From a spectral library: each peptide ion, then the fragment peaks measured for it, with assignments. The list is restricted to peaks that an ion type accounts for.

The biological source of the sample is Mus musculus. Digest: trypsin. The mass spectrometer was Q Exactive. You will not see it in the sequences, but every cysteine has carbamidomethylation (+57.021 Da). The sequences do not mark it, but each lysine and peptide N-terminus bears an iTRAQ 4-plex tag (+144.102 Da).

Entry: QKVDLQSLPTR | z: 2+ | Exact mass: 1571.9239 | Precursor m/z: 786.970
145.1090;83.3 cleaved tag
158.0920;21.7 y1-NH3
175.1190;100.0 y1
273.1690;12.0 b1
356.1920;24.1 y3-NH3
373.2190;28.8 y3
487.3010;21.3 internal-KVD
545.3640;13.1 b2
759.4590;32.0 b4
814.4770;55.3 y7
1028.5710;19.1 y9
END
Probability correct: 99%

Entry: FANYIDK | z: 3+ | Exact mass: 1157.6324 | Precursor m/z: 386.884
120.0810;19.5 imm F
136.0760;87.4 imm Y
145.1080;47.1 cleaved tag
264.1830;7.0 a1
291.2150;100.0 y1
292.1780;21.2 b1
363.2140;12.6 b2
406.2410;60.3 y2
449.2630;19.2 a3
477.2580;78.0 b3
519.3260;6.1 y3
612.3260;14.8 a4
640.3210;13.2 b4
END
Probability correct: 98%

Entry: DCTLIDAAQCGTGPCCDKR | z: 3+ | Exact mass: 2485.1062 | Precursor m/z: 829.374
133.0430;15.2 imm C(cam)
145.1080;25.1 cleaved tag
175.1190;52.0 y1
224.1620;70.2 y2++
229.1180;17.2 internal-ID
260.1360;28.9 b1
420.1670;19.9 b2
447.3160;100.0 y2
503.2050;44.3 b3-H2O
518.7450;15.7 y7++
521.2140;61.1 b3
533.1490;15.3 internal-PCCD
606.3020;29.7 a4
616.2840;27.7 b4-H2O
634.2990;91.6 b4
747.3840;30.1 b5
862.4100;86.7 b6
870.3700;12.1 y14++
933.4480;32.3 b7
979.4550;28.6 y6
1004.4910;13.3 b8
1019.4500;13.3 y7-NH3
1036.4790;31.4 y7
1137.5260;15.5 y8
1194.5520;24.5 y9
1354.5811;16.5 y10
END
Probability correct: 99%